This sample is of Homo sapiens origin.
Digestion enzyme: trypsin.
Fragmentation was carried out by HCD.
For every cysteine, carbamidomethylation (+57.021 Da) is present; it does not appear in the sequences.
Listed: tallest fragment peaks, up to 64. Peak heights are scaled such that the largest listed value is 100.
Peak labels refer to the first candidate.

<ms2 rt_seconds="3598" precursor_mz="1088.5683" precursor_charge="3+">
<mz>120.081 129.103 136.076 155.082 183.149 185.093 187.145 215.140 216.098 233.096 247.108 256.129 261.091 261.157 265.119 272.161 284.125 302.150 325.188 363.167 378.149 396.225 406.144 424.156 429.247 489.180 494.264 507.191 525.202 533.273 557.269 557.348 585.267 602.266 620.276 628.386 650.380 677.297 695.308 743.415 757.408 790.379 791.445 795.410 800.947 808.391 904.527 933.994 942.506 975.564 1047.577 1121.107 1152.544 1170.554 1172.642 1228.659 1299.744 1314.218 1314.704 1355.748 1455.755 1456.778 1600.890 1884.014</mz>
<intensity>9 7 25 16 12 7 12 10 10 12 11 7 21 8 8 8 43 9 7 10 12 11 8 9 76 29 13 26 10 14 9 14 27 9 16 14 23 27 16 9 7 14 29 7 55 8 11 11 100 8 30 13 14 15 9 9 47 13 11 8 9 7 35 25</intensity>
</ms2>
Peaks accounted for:
* 942.506 = y18(2+)
* 429.247 = y4
* 800.947 = y15(2+)
* 1299.744 = y12
* 284.125 = internal PGE
* 1600.890 = y15
* 1047.577 = y20(2+)
* 791.445 = y7
* 585.267 = internal PGEPGF
* 677.297 = b6-18
* 507.191 = b4-18
* 1884.014 = y18
* 136.076 = immonium Y
* 650.380 = y12(2+)
* 261.091 = b2
* 620.276 = b5-18
* 695.308 = b6
* 155.082 = internal PG
* 1170.554 = b10
* 1152.544 = b10-18
* 557.348 = y5
* 628.386 = y6
* 790.379 = b7-18
* 1121.107 = y21(2+)
* 494.264 = internal PIPGE
* 233.096 = a2
* 187.145 = internal TL-28
* 904.527 = y8
* 396.225 = y7(2+)
* 933.994 = y18-17(2+)
* 247.108 = internal YT-18
* 216.098 = internal TN
* 525.202 = b4
* 215.140 = internal TL
* 363.167 = internal TNF
* 302.150 = internal PGF
* 424.156 = b3
* 1228.659 = y23(2+)
* 120.081 = immonium F
* 406.144 = b3-18
* 272.161 = internal TLG
* 265.119 = internal YT
* 261.157 = y2
* 808.391 = b7
* 975.564 = y9
* 325.188 = internal PLN
* 129.103 = y1-18
Peptide: EMYTLGITNFPIPGEPGFPLNAIYAKPANK
Match confidence: 99%
Mods: none | Formula: C153H231N35O42S | Theoretical neutral mass: 3262.6737 Da | Cleavages seen: 17 of 29 | Protein match: Actin-related protein 2/3 complex subunit 3 (ARPC3, O15145) | Protein positions: 94-123 | Species: Homo sapiens | Neutral mass: 3262.683 Da | Order not fixed by the main ion series: E1-M2, L5-G6, T8-N9, P11-I12, P13-E15, P16-F18, P19-N21, P27-A28, N29-K30